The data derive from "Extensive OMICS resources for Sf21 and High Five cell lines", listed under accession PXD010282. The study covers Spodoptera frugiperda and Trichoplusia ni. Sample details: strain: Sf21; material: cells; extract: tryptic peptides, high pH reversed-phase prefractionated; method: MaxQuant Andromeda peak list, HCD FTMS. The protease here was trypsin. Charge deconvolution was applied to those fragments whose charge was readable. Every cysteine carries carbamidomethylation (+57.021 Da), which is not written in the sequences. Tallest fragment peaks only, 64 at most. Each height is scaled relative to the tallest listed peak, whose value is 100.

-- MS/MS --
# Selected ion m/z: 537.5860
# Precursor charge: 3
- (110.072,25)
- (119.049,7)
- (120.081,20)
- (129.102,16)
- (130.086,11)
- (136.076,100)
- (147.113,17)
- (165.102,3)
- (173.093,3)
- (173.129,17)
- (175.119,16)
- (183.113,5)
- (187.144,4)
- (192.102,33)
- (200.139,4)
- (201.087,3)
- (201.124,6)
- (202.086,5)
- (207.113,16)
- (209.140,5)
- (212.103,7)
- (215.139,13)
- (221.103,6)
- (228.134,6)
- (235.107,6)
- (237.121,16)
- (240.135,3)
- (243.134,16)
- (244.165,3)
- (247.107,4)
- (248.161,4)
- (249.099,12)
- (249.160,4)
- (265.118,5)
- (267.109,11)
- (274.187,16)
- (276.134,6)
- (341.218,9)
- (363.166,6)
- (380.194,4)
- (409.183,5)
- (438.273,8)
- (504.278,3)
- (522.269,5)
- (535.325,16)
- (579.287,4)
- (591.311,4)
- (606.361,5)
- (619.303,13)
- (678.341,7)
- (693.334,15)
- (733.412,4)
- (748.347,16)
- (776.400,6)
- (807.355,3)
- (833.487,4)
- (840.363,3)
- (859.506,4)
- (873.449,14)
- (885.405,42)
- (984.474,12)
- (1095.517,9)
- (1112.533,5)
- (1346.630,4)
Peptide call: YTSFQVHESEEVR (firm)
PTMs: none | Chemical formula: C70H103N19O25 | Calculated mass: 1609.7372 Da | Error: -0.7 ppm | Cleavages seen: 8 of 12 | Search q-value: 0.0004 | Residues whose order the peaks leave open: Y1-T2, S3-F4, S9-E11
Fragment annotation: 110.072 immonium H | 120.081 immonium F | 136.076 immonium Y | 175.119 y1 | 200.139 int. QV-CO | 207.113 int. SF-CO | 228.134 int. QV | 235.107 int. SF | 237.121 a2 | 247.107 b2-H2O | 249.099 int. HE-H2O | 265.118 b2 | 267.109 int. HE | 274.187 y2 | 276.134 int. FQ | 363.166 int. SFQ | 619.303 y5 | 748.347 y6 | 885.405 y7 | 984.474 y8 | 1112.533 y9 | 1346.630 y11